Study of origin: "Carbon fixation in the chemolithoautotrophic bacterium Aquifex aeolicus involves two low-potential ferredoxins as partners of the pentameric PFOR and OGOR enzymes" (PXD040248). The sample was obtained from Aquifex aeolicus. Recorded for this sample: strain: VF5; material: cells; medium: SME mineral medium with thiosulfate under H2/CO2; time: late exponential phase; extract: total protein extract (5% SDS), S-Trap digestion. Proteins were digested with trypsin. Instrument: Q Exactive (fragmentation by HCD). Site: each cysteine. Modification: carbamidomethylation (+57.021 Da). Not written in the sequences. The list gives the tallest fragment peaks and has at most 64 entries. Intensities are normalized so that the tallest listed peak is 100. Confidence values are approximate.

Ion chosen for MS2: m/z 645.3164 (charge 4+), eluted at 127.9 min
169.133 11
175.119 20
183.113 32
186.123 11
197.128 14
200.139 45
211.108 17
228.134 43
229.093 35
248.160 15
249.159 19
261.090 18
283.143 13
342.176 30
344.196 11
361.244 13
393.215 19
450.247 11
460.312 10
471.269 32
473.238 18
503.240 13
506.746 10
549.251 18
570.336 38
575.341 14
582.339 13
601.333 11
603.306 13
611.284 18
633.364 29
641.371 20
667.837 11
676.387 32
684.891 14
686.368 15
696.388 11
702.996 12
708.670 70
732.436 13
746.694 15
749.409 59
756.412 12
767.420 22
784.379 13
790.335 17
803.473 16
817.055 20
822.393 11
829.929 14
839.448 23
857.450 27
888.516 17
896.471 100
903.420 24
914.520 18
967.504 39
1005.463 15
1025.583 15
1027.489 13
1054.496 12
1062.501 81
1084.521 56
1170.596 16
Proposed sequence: LNNIPEDRYEIHGMEANFFLR
Confidence in the match: firm
Lower-ranked matches: none
Modified residues: none; Elemental formula: C115H172N32O34S; Calculated monoisotopic mass: 2577.2434 Da; Intensity explained: 36%; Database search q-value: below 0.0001; Source protein: tRNA (guanine(26)-N(2)/guanine(27)-N(2))-dimethyltransferase (trm1, O67010); Protein's organism: Aquifex aeolicus; Order taken from the database: P5-E10, I11-H12, G13-E15, F18-L20
Peak annotations:
175.119: y(1)
582.339: y(4)
696.388: y(5)
767.420: y(6)
1084.521: y(9)
667.837: y(11)²⁺
1062.501: y(17)²⁺
708.670: y(17)³⁺
784.379: y(19)³⁺
822.393: y(20)³⁺
228.134: b(2)
342.176: b(3)
1005.463: y(16)-NH3²⁺
211.108: b(2)-NH3
200.139: a(2)
229.093: int. NN
261.090: int. ME
790.335: int. PEDRYE
Another precursor seems to contribute: RGTGVVAGGAAKPVFELAGYTDVLTK, 4+, precursor 645.11. Ions: y(2) 248.160, y(3) 361.244, y(4) 460.312, b(5) 471.269, b(6) 570.336, y(5) 575.341, b(7) 641.371, y(6) 676.387, y(7) 839.448, y(8) 896.471, y(9) 967.504, b(12) 1025.583